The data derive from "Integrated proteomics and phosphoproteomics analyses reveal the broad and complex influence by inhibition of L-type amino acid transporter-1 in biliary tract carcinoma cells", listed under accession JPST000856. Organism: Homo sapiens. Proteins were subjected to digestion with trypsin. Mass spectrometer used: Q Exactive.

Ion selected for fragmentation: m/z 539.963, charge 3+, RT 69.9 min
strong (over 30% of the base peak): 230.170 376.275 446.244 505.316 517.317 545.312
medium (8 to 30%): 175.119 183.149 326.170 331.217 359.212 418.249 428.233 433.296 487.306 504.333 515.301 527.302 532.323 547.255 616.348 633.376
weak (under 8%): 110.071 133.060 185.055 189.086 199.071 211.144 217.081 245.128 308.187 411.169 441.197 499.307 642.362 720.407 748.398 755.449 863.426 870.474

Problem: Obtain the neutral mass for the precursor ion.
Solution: Multiplying (m/z − 1.00728) by 3 gives a neutral mass of 1616.867 Da.

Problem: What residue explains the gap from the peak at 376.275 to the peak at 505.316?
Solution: Subtraction gives 129.041, which matches the residue mass of glutamate (E) (129.043).

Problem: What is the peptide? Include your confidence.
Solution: (tmt)-ESVPLDDQEK(tmt) (near certain, 99%)

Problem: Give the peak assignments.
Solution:
- b3, 545.31
- b2, 446.24
- y1, 376.28
- intact tag, 230.17
- a3, 517.32
- y2, 505.32
- b1, 359.21
- int(PL-CO), 183.15
- y3-NH3, 616.35
- a2, 418.25
- y3, 633.38
- int(PLD), 326.17
- b3-H2O, 527.30
- y2-H2O, 487.31
- b2-H2O, 428.23
- a1, 331.22
- int(PL), 211.14
- b6, 870.47
- int(PLDD), 441.20
- y4, 748.40
- y5, 863.43
- b5, 755.45
- b4, 642.36
- y3-H2O^2, 308.19